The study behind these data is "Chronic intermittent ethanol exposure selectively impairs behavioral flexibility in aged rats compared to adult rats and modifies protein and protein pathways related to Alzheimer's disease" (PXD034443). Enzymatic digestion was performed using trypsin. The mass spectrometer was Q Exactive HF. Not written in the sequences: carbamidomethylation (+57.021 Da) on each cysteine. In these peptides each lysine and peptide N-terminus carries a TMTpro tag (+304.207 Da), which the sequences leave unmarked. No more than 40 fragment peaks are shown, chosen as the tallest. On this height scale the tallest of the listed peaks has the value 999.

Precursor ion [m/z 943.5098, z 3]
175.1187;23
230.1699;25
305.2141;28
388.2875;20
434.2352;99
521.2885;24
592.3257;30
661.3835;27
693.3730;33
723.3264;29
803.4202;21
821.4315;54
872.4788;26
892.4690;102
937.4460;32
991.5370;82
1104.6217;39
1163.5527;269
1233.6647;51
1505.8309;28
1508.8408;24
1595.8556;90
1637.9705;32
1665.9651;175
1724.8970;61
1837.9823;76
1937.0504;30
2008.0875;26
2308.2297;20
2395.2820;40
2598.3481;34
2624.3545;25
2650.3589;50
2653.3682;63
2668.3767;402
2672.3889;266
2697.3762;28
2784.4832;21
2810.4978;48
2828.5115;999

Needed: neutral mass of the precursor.
2827.508 Da, from (m/z − 1.00728) × 3.

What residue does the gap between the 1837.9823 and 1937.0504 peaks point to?
The two peaks differ by 99.0681; this matches valine (V), residue mass 99.0684.

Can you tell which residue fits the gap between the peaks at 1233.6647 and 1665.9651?
The spacing comes out at 432.3004. That corresponds to lysine (K) with a TMTpro tag, residue mass 432.3021.

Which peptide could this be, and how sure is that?
SEATQAVLEKPETLSSDASTR (prob. 99%)

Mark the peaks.
2828.5115 parent; 1163.5527 y11; 1665.9651 b10; 892.4690 b6; 434.2352 y4; 1595.8556 y12; 991.5370 b7; 1837.9823 y14; 1724.8970 y13; 821.4315 b5; 1233.6647 b9; 2395.2820 b17; 1104.6217 b8; 693.3730 b4; 1637.9705 a10; 592.3257 b3; 1937.0504 y15; 723.3264 y7; 305.2141 tag ion; 2008.0875 y16; 521.2885 b2; 175.1187 y1; 803.4202 b5-H2O; 2308.2297 y19